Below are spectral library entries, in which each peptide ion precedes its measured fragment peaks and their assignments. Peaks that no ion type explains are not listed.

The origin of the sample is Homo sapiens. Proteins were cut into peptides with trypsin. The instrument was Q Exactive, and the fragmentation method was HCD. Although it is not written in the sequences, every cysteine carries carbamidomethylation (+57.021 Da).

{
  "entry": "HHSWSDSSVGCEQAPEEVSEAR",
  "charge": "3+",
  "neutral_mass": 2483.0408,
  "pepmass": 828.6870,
  "ions": [[101.071,280,"imm(Q)"],[110.071,339,"imm(H)"],[133.043,100,"imm(C(cam))"],[175.118,296,"y1"],[246.156,107,"y2"],[275.124,262,"b2"],[356.141,83,"PEE internal"],[462.226,99,"y4"],[561.293,203,"y5"],[690.330,105,"y6"],[899.425,61,"y8-NH3"],[906.336,126,"b8-H2O"],[916.436,1000,"y8"],[924.351,73,"b8"],[925.359,75,"b8 iso1"],[987.460,246,"y9"],[1023.412,73,"b9"],[1080.440,88,"b10"]]
}
Assignment confidence: 0.99

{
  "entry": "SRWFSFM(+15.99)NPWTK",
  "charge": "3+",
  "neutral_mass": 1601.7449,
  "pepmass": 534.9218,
  "ions": [[120.081,1000,"imm(F)"],[129.102,935,"y1-H2O"],[130.086,162,"y1-NH3"],[147.112,197,"y1"],[159.091,840,"imm(W)"],[227.113,102,"b2-NH3"],[244.139,101,"b2"],[248.159,146,"y2"],[385.184,73,"PWT internal"],[430.217,63,"b3"],[531.290,203,"y4"],[645.331,66,"y5"],[646.309,118,"b5-H2O"],[664.316,158,"b5"],[783.387,102,"a6"],[792.364,61,"y6"],[811.382,111,"b6"]]
}
Assignment confidence: 0.99

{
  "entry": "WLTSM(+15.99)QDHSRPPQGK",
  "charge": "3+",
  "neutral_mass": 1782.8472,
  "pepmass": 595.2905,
  "ions": [[101.071,178,"imm(Q)"],[110.072,772,"imm(H)"],[112.087,46,"imm(R-NH3)"],[129.102,1000,"y1-H2O"],[130.086,319,"y1-NH3"],[147.113,339,"y1"],[159.091,702,"imm(W)"],[186.124,48,"y2-H2O"],[187.108,214,"y2-NH3"],[204.134,57,"y2"],[272.175,627,"a2"],[300.170,53,"b2"],[526.298,233,"y5"],[682.396,44,"y6"],[769.433,175,"y7"],[906.483,156,"y8"],[1021.501,57,"y9"]]
}
Assignment confidence: 0.99

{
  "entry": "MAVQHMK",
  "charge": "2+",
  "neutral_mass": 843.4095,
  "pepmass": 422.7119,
  "ions": [[101.071,131,"imm(Q)"],[104.053,686,"imm(M)"],[110.072,1000,"imm(H)"],[129.102,579,"y1-H2O"],[130.087,324,"y1-NH3"],[143.118,92,"AV-CO internal"],[147.113,254,"y1"],[171.113,46,"AV internal"],[175.090,437,"a2"],[203.085,218,"b2"],[269.106,103,"HM internal"],[278.153,155,"y2"],[365.193,164,"VQH internal"],[415.214,242,"y3"],[436.229,92,"AVQH internal"],[496.234,37,"VQHM internal"],[525.260,49,"y4-H2O"],[526.249,140,"y4-NH3"],[543.272,34,"y4"],[567.274,86,"b5"],[642.339,153,"y5"],[713.377,242,"y6"]]
}
Assignment confidence: 0.99

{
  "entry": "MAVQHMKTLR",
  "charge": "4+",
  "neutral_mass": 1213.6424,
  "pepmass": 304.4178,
  "ions": [[101.071,91,"imm(Q)"],[104.053,674,"imm(M)"],[110.071,1000,"imm(H)"],[112.087,65,"imm(R-NH3)"],[143.118,687,"AV-CO internal"],[157.108,32,"y1-H2O"],[158.092,104,"y1-NH3"],[171.112,61,"AV internal"],[175.090,49,"a2"],[175.119,617,"y1"],[187.143,98,"TL-CO internal"],[215.138,37,"TL internal"],[228.133,46,"VQ internal"],[260.141,45,"MK internal"],[266.123,35,"QH internal"],[269.105,78,"HM internal"],[271.175,63,"y2-NH3"],[288.202,280,"y2"],[365.191,45,"VQH internal"],[371.238,44,"y3-H2O"],[389.249,310,"y3"],[393.225,39,"y6++"],[448.251,41,"y7-H2O++"],[448.746,48,"y7-NH3++"],[500.316,41,"y4-NH3"],[517.344,346,"y4"],[630.369,33,"y5-H2O"],[631.356,53,"y5-NH3"],[648.384,483,"y5"],[785.443,128,"y6"]]
}
Assignment confidence: 0.99